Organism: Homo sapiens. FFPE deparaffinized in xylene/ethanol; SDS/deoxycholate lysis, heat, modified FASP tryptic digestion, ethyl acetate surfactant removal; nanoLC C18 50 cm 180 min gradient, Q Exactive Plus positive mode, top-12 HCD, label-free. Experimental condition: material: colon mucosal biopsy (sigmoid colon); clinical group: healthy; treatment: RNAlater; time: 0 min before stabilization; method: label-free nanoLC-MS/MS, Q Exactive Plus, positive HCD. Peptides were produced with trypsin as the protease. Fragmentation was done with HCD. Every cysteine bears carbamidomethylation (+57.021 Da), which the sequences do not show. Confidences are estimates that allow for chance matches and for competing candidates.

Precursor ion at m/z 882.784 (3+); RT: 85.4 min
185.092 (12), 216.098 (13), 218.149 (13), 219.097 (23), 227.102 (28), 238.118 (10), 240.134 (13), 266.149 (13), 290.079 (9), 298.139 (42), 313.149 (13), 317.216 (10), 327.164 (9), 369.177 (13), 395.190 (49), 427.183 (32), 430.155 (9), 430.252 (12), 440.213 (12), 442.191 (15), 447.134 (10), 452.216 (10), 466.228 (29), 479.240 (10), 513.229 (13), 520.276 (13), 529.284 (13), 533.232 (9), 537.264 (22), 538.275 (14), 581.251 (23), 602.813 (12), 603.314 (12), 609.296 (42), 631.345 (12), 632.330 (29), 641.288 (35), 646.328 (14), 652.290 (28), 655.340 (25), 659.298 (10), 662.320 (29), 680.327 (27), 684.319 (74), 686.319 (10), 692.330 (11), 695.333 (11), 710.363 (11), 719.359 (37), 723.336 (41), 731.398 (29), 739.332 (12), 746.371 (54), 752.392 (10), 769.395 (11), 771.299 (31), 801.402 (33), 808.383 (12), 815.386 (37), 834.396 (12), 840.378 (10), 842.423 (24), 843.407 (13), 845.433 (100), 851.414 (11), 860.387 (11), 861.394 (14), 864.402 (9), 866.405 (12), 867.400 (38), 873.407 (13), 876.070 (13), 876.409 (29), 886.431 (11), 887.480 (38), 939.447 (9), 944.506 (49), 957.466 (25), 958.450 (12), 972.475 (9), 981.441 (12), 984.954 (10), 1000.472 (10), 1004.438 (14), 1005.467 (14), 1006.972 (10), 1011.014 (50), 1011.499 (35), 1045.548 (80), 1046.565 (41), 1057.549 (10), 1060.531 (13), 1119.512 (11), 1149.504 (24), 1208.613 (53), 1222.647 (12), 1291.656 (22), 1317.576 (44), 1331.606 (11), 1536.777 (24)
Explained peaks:
218.149  y2 +AK
317.216  y3 +V
631.345  y6 +ENA
746.371  y7 +D
845.433  y8 +V
944.506  y9 +V
1045.548  y10 +T
1208.613  y11 +Y
632.330  b5
731.398  b6 +V
887.480  b8 +GV
1222.647  b11 +STF
655.340  b12²⁺ +S
719.359  b13²⁺ +Q
851.414  b15²⁺ +YT
1057.549  b10-H2O
529.284  b10-H2O²⁺
602.813  b11-H2O²⁺
1291.656  b12-H2O
646.328  b12-H2O²⁺
710.363  b13-H2O²⁺
842.423  b15-H2O²⁺
430.155  DENA internal
603.314  b11-H2O²⁺ M+1
Best hit: PIHHFVGVSTFSQYTVVDENAVAK at M+1 (0.90)
Modified residues: none | Calculated monoisotopic mass: 2644.3286 Da | Bond coverage: 13 of 23 | Taxon: Homo sapiens | Observed mass: 2645.330 Da (M+1 peak) | Order not shown by the fragments: P1-F5, G7-V8, S9-F11, E19-A21, A23-K24